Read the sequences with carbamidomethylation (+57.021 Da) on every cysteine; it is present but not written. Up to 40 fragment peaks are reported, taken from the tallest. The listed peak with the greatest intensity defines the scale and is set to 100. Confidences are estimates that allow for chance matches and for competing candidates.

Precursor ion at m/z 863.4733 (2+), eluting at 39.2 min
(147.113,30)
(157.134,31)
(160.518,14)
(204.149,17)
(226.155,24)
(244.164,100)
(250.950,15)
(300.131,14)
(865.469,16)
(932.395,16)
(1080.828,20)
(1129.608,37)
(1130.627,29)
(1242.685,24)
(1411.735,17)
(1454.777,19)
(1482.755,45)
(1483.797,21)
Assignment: AINNALGGNRPAVYAPK
P(correct): 90%
Modified residues: none
Calculated mass: 1724.9322 Da
Matched intensity: 70%
Bonds covered: 5 of 16
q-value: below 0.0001
Protein's organism: Mycobacterium tuberculosis
Measured neutral mass: 1724.932 Da
Order not fixed by the main ion series: A1-A5, G7-Y14
Labelled peaks:
(147.113,30) (y1)
(157.134,31) (a2)
(160.518,14) (none)
(204.149,17) (none)
(226.155,24) (y2-18)
(244.164,100) (y2)
(250.950,15) (none)
(300.131,14) (int. NNA)
(865.469,16) (none)
(932.395,16) (none)
(1080.828,20) (none)
(1129.608,37) (y11)
(1130.627,29) (none)
(1242.685,24) (y12)
(1411.735,17) (b14)
(1454.777,19) (a15)
(1482.755,45) (b15)
(1483.797,21) (none)

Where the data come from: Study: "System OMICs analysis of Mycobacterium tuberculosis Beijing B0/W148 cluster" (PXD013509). The analysed material came from Mycobacterium tuberculosis. Sample details: material: cells; medium: Middlebrook 7H9 with OADC; extract: whole-cell lysate, in-gel trypsin digest. Enzyme: trypsin. Data were collected on Q Exactive.